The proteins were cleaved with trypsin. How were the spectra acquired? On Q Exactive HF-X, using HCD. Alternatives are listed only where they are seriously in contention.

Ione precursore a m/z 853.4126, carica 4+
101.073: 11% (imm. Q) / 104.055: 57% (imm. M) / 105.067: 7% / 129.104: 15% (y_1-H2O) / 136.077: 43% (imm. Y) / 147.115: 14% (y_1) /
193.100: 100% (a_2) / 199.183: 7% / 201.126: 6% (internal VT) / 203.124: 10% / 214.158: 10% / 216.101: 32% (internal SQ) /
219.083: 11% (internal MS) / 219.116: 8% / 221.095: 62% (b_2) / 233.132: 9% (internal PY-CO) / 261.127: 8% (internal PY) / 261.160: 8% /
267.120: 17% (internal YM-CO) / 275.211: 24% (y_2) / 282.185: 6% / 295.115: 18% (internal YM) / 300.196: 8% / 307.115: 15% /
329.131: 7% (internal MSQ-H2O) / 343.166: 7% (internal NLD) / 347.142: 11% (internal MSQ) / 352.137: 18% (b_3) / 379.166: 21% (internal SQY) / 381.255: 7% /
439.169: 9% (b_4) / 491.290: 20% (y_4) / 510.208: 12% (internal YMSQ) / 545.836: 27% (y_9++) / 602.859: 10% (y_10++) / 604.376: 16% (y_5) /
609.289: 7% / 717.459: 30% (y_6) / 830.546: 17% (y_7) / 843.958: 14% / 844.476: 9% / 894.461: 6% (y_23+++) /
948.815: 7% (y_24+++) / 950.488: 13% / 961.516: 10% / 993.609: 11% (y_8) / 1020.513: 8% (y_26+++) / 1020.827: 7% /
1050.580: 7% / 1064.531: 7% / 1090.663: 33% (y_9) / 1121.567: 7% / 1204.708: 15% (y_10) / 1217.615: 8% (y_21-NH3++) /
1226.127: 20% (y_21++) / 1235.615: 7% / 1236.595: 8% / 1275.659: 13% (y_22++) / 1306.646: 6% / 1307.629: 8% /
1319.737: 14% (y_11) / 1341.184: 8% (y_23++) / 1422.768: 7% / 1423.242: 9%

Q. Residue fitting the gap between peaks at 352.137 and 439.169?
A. Subtraction gives 87.032, which matches the residue mass of serine (S) (87.032).

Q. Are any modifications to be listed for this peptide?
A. None.

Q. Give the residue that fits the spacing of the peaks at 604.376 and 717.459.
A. gap=113.083; residue=leucine or isoleucine (L/I); residue mass=113.084

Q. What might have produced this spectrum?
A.
1. GYMSQYMVTDNDKMEANLDNPYILITDKK (confidence 99%)
Looks chimeric with: VVTVANGNPLMEFGTR [z=2] - b_3 300.196, y_8 950.488, y_9 1064.531, y_12 1306.646